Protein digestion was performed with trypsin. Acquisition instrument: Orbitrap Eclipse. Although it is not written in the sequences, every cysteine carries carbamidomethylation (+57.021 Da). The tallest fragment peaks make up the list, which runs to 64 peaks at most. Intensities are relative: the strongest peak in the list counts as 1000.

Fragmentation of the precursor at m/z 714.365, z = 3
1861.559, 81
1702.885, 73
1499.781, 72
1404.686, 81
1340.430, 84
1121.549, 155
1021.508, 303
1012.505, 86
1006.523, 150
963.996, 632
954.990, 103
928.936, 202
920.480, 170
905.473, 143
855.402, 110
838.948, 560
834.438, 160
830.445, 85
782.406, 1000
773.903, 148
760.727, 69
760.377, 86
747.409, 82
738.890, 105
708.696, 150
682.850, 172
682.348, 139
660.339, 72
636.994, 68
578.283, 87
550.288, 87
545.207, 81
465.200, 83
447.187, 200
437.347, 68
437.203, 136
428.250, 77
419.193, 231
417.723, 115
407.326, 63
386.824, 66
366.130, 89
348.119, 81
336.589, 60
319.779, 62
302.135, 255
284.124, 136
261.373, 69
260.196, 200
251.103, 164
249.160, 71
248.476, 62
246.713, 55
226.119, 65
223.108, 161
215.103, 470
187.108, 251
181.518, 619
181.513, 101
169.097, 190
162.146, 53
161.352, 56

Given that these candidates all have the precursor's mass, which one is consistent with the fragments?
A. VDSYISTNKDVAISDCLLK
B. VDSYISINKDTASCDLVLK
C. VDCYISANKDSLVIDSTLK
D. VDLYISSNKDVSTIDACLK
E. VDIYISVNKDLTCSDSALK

B = VDSYISINKDTASCDLVLK.

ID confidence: firm, 99%
Matched peaks: a(2) (187.108); b(2) (215.103); int. SY-CO (223.108); int. SY (251.103); y(2) (260.196); b(3)-H2O (284.124); b(3) (302.135); int. DSY-H2O (348.119); int. DSY (366.130); y(7)++ (417.723); int. ISIN (428.250); a(4) (437.203); b(4)-H2O (447.187); b(4) (465.200); a(5) (550.288); b(5) (578.283); y(12)++ (682.348); y(12)++ 13C (682.850); parent-NH3+++ (708.696); y(13)++ (738.890); y(6) (747.409); y(14)++ (782.406); y(7) (834.438); y(15)++ (838.948); y(8) (905.473); y(16)++ (920.480); y(17)-H2O++ (954.990); y(17)++ (963.996); y(9) (1006.523); y(18)-H2O++ (1012.505); y(18)++ (1021.508); y(10) (1121.549)